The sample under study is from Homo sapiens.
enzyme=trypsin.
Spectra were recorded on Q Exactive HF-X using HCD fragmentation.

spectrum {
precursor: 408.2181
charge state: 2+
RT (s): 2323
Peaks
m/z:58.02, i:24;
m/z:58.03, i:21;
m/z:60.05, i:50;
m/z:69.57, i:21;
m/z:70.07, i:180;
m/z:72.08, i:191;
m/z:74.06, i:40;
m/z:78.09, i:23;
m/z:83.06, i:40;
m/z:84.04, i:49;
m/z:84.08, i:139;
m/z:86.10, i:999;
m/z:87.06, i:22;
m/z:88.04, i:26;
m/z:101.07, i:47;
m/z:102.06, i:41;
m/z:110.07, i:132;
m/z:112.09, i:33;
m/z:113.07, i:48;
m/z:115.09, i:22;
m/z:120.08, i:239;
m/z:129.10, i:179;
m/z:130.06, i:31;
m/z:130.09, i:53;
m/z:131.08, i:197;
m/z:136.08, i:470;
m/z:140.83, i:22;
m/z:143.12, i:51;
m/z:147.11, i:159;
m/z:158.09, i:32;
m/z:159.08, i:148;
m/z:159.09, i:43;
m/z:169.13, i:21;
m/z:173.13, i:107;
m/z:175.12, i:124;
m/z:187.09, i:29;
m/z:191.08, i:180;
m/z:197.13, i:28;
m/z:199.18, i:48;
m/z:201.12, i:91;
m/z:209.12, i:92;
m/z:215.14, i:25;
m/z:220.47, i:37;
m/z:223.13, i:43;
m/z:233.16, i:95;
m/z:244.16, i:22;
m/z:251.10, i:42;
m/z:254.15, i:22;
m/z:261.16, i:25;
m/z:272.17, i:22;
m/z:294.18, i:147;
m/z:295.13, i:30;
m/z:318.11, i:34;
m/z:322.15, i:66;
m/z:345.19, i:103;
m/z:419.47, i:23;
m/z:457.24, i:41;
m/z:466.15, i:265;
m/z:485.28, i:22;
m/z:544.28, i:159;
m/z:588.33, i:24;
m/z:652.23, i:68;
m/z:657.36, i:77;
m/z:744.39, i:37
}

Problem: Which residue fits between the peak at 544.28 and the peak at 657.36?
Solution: The gap comes to 113.08. The residue that fits is leucine or isoleucine (L/I), residue mass 113.08.

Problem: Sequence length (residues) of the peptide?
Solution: A total of 7 residues.

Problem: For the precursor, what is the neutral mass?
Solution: 814.422 Da [(m/z − 1.00728) × 2].

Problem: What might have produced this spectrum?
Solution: ASISYFK, 99%

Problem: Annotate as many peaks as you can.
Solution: 60.05 S immonium, 84.08 K-17 immonium, 86.10 L/I immonium, 120.08 F immonium, 129.10 y1-18, 130.09 y1-17, 131.08 a2, 136.08 Y immonium, 147.11 y1, 159.08 b2, 173.13 internal SI-28, 201.12 internal SI, 244.16 a3, 251.10 internal SY, 254.15 b3-18, 294.18 y2, 457.24 y3, 544.28 y4, 657.36 y5, 744.39 y6